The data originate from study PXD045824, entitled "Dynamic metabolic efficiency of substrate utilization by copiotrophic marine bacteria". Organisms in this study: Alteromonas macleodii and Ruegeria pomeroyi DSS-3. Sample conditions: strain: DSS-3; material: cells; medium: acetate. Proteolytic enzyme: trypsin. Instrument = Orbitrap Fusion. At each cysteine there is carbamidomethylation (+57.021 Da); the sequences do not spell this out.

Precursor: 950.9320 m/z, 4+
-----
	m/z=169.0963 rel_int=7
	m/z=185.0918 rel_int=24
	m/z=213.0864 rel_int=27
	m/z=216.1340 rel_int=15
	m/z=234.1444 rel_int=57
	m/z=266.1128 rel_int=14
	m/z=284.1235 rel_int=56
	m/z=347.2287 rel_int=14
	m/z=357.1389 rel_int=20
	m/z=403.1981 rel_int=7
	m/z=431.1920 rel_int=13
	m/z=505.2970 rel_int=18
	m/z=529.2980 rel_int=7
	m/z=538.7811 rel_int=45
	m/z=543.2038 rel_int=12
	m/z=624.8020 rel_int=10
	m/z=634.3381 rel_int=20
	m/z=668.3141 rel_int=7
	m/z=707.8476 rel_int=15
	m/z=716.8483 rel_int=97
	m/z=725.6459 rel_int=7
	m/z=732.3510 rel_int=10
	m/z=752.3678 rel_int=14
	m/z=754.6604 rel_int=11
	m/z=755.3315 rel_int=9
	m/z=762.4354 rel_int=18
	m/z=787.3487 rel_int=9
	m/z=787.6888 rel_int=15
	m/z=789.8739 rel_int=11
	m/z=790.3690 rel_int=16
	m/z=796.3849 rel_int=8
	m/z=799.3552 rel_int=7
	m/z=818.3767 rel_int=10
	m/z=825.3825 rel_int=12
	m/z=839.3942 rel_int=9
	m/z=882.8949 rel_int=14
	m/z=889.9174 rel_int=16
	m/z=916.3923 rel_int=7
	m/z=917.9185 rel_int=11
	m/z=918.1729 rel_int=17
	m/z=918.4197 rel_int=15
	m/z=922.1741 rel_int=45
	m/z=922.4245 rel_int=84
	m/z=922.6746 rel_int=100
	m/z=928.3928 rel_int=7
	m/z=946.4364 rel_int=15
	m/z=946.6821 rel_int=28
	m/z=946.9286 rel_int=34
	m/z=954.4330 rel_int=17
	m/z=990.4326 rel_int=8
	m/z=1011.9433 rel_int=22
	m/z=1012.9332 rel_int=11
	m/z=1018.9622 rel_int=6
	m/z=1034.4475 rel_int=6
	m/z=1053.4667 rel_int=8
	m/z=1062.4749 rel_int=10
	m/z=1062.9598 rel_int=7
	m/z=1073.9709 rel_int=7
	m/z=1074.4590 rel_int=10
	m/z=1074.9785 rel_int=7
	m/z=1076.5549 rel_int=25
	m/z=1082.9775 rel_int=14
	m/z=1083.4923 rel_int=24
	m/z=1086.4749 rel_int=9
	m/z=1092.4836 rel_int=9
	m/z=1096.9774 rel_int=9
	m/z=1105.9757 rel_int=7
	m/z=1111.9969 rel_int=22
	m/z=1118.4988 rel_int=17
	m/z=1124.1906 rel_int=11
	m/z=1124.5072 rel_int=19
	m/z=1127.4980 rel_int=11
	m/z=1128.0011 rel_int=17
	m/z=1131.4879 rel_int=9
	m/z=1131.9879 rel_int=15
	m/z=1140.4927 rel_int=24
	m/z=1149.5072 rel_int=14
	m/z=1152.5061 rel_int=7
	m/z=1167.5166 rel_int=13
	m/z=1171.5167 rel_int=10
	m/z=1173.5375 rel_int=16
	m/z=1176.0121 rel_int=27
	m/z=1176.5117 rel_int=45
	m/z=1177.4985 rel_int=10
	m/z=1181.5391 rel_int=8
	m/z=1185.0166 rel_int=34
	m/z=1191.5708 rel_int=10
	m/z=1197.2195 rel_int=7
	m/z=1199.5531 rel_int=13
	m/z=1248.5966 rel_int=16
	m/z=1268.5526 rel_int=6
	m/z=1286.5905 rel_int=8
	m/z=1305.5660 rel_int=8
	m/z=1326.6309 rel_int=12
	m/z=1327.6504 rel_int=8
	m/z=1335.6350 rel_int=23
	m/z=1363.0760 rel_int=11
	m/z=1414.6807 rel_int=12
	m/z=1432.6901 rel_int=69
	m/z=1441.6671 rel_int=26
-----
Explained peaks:
mz,ion
234.1444,y2
347.2287,y3
505.2970,y5
634.3381,y6
762.4354,y7
1076.5549,y10
538.7811,y10²⁺
1191.5708,y11
1248.5966,y12
624.8020,y12²⁺
1335.6350,y13
668.3141,y13²⁺
1432.6901,y14
716.8483,y14²⁺
752.3678,y15²⁺
839.3942,y17²⁺
889.9174,y18²⁺
954.4330,y19²⁺
1018.9622,y20²⁺
1083.4923,y21²⁺
1111.9969,y22²⁺
787.3487,y23³⁺
1124.1906,y33³⁺
922.1741,y36⁴⁺
213.0864,b2
284.1235,b3
431.1920,b4
1441.6671,b14
789.8739,b15²⁺
818.3767,b16²⁺
882.8949,b17²⁺
1011.9433,b19²⁺
1062.4749,b20²⁺
1105.9757,b21²⁺
1149.5072,b22²⁺
1185.0166,b23²⁺
1305.5660,b26²⁺
1363.0760,b27²⁺
216.1340,y2-H2O
1414.6807,y14-H2O
707.8476,y14-H2O²⁺
1074.9785,y21-NH3²⁺
1171.5167,y23-H2O²⁺
266.1128,b3-H2O
1053.4667,b20-H2O²⁺
1096.9774,b21-H2O²⁺
1140.4927,b22-H2O²⁺
1176.0121,b23-H2O²⁺
1176.5117,b23-NH3²⁺
1268.5526,b25-NH3²⁺
185.0918,a2
403.1981,a4
946.4364,precursor-H2O⁴⁺
946.6821,precursor-NH3⁴⁺
169.0963,internal PA
357.1389,internal PSGD
543.2038,internal PSGDGE
787.6888,y23³⁺ 13C
790.3690,b15²⁺ 13C
922.4245,y36⁴⁺ 13C
922.6746,y36⁴⁺ 13C2
946.9286,precursor-NH3⁴⁺ 13C
Possible sequences:
  DPAFGENRPVTGAEHGEEETSSAPSGDGEQKESALSK: 0.99
Theoretical neutral mass: 3799.7045 Da
Matched intensity: 78%
Bond coverage: 23 of 36
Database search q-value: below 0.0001
Organism: Ruegeria pomeroyi
Measured neutral mass: 3799.699 Da